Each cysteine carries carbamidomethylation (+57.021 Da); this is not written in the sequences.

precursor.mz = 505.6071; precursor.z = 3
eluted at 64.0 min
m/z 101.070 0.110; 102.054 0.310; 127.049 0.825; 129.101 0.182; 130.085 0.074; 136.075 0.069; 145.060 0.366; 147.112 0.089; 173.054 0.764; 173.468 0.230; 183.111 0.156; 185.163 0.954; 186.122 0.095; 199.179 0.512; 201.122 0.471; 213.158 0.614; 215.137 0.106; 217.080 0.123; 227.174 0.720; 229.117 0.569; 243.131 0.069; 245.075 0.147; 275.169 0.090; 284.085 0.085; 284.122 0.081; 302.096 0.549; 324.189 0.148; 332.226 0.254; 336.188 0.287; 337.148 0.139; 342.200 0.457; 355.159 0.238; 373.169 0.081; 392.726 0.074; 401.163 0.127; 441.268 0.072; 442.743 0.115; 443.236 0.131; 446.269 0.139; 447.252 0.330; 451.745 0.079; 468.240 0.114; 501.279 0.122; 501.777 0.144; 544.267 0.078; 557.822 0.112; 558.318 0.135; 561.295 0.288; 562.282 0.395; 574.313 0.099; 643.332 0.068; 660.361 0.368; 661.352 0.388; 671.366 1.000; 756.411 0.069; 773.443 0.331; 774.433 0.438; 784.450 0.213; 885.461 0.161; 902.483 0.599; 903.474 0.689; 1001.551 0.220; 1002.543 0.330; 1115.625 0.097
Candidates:
* GDEVLVELVDNGKK (confidence 0.99)
Mass error: +0.5 ppm | Matched intensity: 38% | Cleavages seen: 11 of 13 | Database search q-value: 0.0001 | Protein: Myosin-11-like isoform X1 (ROHU_015601, A0A498NNZ3) | Protein's organism: Labeo rohita | Observed mass: 1513.799 Da
Fragment annotation:
- imm E, 102.054
- y1-H2O, 129.101
- y1-NH3, 130.085
- a2, 145.060
- y1, 147.112
- b2, 173.054
- b3-H2O, 284.085
- b3, 302.096
- internal EVL-H2O, 324.189
- y3, 332.226
- internal EVL, 342.200
- a4, 373.169
- b4, 401.163
- internal EVLV, 441.268
- y8-H2O^2, 442.743
- y8-NH3^2, 443.236
- y4, 446.269
- y8^2, 451.745
- y9^2, 501.279
- y9^2 13C, 501.777
- y5-NH3, 544.267
- y10^2, 557.822
- y5, 561.295
- y6-NH3, 643.332
- y6, 660.361
- y7-NH3, 756.411
- y7, 773.443
- y8-NH3, 885.461
- y8, 902.483
- y9, 1001.551

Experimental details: Derived from Labeo rohita. Experimental condition: material: intestine tissue; treatment: vehicle (PBS injection); time: 48 hours post infection. Proteins were proteolysed with trypsin. Fragmentation by HCD; spectra measured on Orbitrap Fusion.